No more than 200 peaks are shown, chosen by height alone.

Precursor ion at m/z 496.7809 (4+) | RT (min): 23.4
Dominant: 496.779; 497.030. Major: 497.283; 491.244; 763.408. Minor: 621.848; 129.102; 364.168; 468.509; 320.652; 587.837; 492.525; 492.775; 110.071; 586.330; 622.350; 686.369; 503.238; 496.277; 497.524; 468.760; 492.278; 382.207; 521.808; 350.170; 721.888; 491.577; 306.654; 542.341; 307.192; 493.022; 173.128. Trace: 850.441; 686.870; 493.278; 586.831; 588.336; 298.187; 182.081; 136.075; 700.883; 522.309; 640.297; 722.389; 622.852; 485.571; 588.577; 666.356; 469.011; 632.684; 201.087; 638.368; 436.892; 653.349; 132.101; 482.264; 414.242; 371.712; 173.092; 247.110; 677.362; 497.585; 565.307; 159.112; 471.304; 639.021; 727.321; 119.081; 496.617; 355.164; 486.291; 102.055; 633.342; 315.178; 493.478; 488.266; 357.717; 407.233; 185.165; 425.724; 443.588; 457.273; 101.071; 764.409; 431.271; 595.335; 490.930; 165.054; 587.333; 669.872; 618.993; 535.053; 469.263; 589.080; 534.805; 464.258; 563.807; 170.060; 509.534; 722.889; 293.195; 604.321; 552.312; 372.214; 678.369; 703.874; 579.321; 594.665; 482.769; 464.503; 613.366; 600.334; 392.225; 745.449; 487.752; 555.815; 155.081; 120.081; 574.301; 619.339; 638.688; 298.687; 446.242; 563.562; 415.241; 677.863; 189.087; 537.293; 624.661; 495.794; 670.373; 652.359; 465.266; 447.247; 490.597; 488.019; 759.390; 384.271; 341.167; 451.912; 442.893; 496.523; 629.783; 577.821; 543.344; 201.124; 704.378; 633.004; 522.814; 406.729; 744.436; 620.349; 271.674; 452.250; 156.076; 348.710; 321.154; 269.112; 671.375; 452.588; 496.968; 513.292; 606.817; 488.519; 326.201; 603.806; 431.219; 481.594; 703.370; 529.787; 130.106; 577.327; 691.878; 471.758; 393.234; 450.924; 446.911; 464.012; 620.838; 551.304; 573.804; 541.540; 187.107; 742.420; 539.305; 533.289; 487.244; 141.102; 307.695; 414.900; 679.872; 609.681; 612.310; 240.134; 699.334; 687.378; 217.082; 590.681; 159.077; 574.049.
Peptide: ASRVKAEAEAAREKQRAL, probability 99%
Mods: none
Formula: C82H146N30O27
Mass error: -1.4 ppm
Backbone bonds with an ion: 13 of 17
Protein: Plectin (PLEC, Q15149)
Taxon: Homo sapiens
Order taken from the database: A11-R12, E13-R16
Fragment assignments: 101.071 = Q immonium, 102.055 = E immonium, 132.101 = y(1), 159.077 = b(2), 271.674 = b(5)^2+, 298.187 = b(6)-H2O^2+, 298.687 = b(6)-H2O^2+ 13C, 307.192 = b(6)^2+, 307.695 = b(6)^2+ 13C, 315.178 = b(3), 371.712 = b(7)^2+, 372.214 = b(7)^2+ 13C, 384.271 = RVK internal, 407.233 = b(8)^2+, 414.242 = b(4), 414.900 = y(11)^3+, 471.304 = SRVK internal, 471.758 = b(9)^2+, 481.594 = y(13)^3+, 486.291 = y(8)^2+, 492.278 = p-H2O^4+, 492.525 = p-NH3^4+, 492.775 = p-NH3^4+ 13C, 493.022 = p-NH3^4+ 13C2, 496.779 = p^4+, 497.030 = p^4+ 13C, 497.283 = p^4+ 13C2, 513.292 = y(9)-NH3^2+, 521.808 = y(9)^2+, 522.309 = y(9)^2+ 13C, 522.814 = y(9)^2+ 13C2, 542.341 = b(5), 543.344 = b(5) 13C, 577.327 = y(10)-H2O^2+, 577.821 = y(10)-NH3^2+, 586.330 = y(10)^2+, 586.831 = y(10)^2+ 13C, 587.333 = y(10)^2+ 13C2, 594.665 = b(16)^3+, 620.838 = b(12)^2+, 621.848 = y(11)^2+, 622.350 = y(11)^2+ 13C, 622.852 = y(11)^2+ 13C2, 638.368 = y(17)^3+, 677.362 = y(12)-H2O^2+, 677.863 = y(12)-H2O^2+ 13C, 678.369 = y(12)-H2O^2+ 13C2, 686.369 = y(12)^2+, 686.870 = y(12)^2+ 13C, 721.888 = y(13)^2+, 722.389 = y(13)^2+ 13C, 722.889 = y(13)^2+ 13C2, 742.420 = b(7), 744.436 = y(6)

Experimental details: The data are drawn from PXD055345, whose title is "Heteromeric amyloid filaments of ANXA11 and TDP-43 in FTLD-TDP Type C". Sample organism: Homo sapiens. The protease used was chymotrypsin. Acquisition: HCD on Q Exactive Plus.